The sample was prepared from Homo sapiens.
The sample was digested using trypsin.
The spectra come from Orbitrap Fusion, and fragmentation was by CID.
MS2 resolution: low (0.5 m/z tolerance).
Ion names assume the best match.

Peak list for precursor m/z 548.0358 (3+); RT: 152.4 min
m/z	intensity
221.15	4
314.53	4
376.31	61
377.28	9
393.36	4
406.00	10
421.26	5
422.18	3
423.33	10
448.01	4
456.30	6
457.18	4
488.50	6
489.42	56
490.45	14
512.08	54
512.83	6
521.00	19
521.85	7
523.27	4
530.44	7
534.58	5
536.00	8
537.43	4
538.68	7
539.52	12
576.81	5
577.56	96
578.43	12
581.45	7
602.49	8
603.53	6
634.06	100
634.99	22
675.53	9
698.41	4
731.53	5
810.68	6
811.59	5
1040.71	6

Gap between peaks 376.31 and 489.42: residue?
Subtraction gives 113.11, which matches the residue mass of leucine or isoleucine (L/I) (113.08).

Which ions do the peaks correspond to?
{"y(1) +K(tmt)": 376.31, "y(2) +I": 489.42, "y(3) +L": 602.49, "y(4) +E": 731.53, "b(5)": 810.68, "b(5) 2+": 406.00, "b(7) +TE": 1040.71, "b(8) 2+ +L": 577.56, "b(9) 2+ +I": 634.06, "b(7)-H2O 2+": 512.08, "b(7) 2+ or y(7)-H2O 2+": 521.00, "y(1) M+1": 377.28, "y(2) M+1": 490.45}

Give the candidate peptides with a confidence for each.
{"(tmt)-ILQIITELIK(tmt)": "99%"}